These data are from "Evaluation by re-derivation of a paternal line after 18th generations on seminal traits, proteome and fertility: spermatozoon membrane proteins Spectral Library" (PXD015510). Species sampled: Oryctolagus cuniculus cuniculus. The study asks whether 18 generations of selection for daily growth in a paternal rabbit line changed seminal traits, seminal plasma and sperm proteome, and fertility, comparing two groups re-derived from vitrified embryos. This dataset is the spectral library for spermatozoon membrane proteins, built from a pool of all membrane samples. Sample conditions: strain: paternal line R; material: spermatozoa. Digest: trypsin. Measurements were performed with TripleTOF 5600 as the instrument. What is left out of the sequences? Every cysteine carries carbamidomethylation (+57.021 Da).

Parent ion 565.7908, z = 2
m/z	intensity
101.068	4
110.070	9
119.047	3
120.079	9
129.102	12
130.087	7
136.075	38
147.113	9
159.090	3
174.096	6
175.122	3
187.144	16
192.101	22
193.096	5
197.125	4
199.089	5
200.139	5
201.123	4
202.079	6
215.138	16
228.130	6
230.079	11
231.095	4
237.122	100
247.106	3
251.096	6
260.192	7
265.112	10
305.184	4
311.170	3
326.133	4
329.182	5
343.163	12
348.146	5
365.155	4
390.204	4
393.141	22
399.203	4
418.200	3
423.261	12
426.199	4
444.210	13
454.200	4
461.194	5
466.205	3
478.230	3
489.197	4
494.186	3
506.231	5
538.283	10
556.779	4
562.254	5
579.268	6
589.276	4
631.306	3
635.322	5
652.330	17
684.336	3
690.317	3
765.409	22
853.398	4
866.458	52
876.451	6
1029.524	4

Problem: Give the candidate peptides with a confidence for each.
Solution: {"TYTLNDYLK": "99%"}

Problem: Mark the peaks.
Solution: 237.122 -> a2 | 866.458 -> y7 | 136.075 -> Imm-Y | 765.409 -> y6 | 393.141 -> internal-NDY | 652.330 -> y5 | 187.144 -> internal-TL-CO | 215.138 -> internal-TL | 444.210 -> internal-TLND | 423.261 -> y3 | 343.163 -> internal-LND | 129.102 -> y1-H2O | 538.283 -> y4 | 147.113 -> y1 | 260.192 -> y2 | 130.087 -> y1-NH3 | 329.182 -> internal-TLN | 1029.524 -> y8 | 556.779 -> precursor-H2O++ | 247.106 -> b2-H2O | 311.170 -> internal-TLN-H2O | 690.317 -> b6-H2O

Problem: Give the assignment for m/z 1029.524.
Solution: The identity of the m/z 1029.524 peak is y8: the last 8 residues (YTLNDYLK), charge 1+.

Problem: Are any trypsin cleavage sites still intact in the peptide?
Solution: Zero missed sites.

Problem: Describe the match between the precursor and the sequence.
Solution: The calculated m/z is 565.7900, so the error is +1.3 ppm.

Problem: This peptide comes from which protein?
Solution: Dipeptidyl peptidase 4 (FAP, G1T1C1), residues 41 to 49.